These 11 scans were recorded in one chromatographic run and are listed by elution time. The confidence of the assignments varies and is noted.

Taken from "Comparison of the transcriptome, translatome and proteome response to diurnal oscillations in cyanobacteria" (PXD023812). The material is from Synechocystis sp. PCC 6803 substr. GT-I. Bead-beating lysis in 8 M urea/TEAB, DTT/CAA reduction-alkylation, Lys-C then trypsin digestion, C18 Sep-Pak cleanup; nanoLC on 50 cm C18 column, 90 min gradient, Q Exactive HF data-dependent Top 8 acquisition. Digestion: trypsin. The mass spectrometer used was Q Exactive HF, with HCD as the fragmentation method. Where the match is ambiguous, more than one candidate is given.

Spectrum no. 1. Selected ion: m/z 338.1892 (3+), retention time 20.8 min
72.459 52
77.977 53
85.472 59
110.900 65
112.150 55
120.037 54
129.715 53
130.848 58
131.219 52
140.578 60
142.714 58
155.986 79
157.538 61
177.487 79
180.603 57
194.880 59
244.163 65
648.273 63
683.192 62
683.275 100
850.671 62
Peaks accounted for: no ion series assigned
Top candidate: unknown

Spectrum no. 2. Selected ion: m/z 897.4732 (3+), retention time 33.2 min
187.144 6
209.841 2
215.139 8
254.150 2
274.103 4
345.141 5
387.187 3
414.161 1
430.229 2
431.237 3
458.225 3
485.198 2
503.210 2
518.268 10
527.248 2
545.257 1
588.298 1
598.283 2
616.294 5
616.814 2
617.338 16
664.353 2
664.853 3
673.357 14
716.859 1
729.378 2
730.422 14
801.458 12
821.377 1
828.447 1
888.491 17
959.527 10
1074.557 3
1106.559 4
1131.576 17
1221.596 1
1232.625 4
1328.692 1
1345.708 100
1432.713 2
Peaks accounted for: no ion series assigned
Top candidate: none found

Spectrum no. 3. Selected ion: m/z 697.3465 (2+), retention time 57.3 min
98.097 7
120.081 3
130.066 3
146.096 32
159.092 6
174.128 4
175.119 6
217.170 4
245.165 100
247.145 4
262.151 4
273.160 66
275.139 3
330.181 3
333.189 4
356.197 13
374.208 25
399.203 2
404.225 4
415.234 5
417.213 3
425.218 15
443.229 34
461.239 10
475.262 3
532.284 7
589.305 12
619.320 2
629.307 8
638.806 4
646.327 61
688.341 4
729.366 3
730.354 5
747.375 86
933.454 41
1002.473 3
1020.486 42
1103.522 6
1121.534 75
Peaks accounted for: no ion series assigned
Top candidate: unassigned

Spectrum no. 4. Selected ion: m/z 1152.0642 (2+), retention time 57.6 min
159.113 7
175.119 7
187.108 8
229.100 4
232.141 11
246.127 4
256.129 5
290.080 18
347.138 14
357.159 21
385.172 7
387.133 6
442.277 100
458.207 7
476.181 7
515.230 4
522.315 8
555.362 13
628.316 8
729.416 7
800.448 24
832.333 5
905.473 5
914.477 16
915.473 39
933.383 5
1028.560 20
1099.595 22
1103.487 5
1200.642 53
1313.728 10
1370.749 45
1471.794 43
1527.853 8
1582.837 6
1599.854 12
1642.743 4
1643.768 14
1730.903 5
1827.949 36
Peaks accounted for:
175.12,y1
Top candidate: EAEISSEDKAQIDRHYQQR
Match probability: 25%
Also possible: NGQIQFIINTPSGEESQLDGR, probability 20%
More than one peptide fits the precursor and some of the fragments.

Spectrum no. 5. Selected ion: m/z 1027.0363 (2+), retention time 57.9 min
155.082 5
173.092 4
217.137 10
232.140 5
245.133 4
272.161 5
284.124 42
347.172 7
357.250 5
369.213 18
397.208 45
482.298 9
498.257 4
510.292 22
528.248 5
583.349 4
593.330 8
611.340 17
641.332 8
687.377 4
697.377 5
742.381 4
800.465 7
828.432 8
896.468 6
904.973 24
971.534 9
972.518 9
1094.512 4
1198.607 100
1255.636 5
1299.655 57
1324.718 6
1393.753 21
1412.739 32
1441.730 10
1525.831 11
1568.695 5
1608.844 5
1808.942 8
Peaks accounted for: no ion series assigned
Top candidate: not identified

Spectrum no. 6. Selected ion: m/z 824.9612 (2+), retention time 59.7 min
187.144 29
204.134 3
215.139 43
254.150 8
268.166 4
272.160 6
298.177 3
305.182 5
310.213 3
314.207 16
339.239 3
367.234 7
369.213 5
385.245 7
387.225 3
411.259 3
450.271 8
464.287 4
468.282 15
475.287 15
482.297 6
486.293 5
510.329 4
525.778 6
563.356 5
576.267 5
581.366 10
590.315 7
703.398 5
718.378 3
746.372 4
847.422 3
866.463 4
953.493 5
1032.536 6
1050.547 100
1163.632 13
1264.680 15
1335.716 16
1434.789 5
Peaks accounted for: no ion series assigned
Top candidate: no reliable match

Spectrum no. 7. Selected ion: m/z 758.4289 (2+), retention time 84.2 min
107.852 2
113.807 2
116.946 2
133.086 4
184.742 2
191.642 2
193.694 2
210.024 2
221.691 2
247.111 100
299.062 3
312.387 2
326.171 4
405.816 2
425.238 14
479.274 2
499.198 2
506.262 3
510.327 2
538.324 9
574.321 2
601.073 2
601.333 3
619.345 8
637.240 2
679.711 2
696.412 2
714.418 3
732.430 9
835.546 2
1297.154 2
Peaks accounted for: no ion series assigned
Top candidate: no confident match

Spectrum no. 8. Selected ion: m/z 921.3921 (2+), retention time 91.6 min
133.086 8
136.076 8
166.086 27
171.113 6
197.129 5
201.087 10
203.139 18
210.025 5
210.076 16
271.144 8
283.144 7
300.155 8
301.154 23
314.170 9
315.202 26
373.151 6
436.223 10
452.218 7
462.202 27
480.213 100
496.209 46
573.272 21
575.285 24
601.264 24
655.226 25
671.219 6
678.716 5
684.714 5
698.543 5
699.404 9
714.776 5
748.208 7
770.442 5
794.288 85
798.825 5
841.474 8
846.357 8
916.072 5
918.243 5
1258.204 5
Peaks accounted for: no ion series assigned
Top candidate: unassigned

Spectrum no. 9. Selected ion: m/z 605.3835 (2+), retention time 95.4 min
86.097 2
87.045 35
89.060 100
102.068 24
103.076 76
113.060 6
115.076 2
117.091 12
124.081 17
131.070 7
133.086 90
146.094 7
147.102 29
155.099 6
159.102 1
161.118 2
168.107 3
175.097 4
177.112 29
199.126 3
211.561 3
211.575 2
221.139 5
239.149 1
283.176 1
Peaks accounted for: no ion series assigned
Top candidate: not identified

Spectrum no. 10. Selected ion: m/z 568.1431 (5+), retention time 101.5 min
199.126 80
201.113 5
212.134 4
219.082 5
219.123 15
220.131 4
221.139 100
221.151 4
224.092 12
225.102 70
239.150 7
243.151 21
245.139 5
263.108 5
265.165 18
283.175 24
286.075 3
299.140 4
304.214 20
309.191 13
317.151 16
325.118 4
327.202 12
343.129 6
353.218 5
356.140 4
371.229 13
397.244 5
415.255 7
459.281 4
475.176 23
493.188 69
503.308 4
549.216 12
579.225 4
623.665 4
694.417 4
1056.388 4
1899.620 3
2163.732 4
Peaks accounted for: no ion series assigned
Top candidate: not identified

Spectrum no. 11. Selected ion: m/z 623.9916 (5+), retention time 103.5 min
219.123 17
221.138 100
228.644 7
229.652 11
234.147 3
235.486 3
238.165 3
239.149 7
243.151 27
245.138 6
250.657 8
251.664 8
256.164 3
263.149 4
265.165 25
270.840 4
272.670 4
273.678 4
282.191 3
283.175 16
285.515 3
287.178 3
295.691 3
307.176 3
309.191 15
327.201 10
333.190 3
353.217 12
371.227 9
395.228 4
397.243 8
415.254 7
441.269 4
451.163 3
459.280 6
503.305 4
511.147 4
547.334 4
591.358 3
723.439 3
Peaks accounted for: no ion series assigned
Top candidate: no peptide assigned